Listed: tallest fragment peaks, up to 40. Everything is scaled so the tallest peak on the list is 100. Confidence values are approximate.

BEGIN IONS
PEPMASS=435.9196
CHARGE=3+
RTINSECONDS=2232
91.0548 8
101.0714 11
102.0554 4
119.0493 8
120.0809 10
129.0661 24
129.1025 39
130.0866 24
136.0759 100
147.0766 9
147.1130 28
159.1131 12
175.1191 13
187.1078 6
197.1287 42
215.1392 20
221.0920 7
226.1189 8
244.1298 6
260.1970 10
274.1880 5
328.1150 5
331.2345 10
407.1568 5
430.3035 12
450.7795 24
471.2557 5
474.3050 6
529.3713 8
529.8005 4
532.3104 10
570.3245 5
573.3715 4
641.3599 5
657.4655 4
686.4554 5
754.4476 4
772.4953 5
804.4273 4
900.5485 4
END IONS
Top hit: EIYGADKVVALK
Confidence in the match: 0.99
PTMs: none | Molecular formula: C60H100N14O18 | Explained intensity: 68% | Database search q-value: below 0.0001 | Protein: Dihydrolipoyl dehydrogenase (lpdA, A0ABY6I409) | Location: 363-374 | Measured neutral mass: 1304.737 Da
Ions assigned: internal GA-28 = 101.0714, a1 = 102.0554, internal GA = 129.0661, y1-18 = 129.1025, y1-17 = 130.0866, Y immonium = 136.0759, y1 = 147.1130, a2 = 215.1392, internal YG = 221.0920, internal DK = 244.1298, y2 = 260.1970, y3 = 331.2345, internal YGAD = 407.1568, y4 = 430.3035, y9^2 = 450.7795, y5 = 529.3713, y10^2 = 532.3104, y6 = 657.4655, y7 = 772.4953, y9 = 900.5485

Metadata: The sample was taken from Streptomyces peucetius subsp. caesius. The protein sample was treated with trypsin for digestion. Precursors were fragmented using HCD; instrument: Q Exactive HF.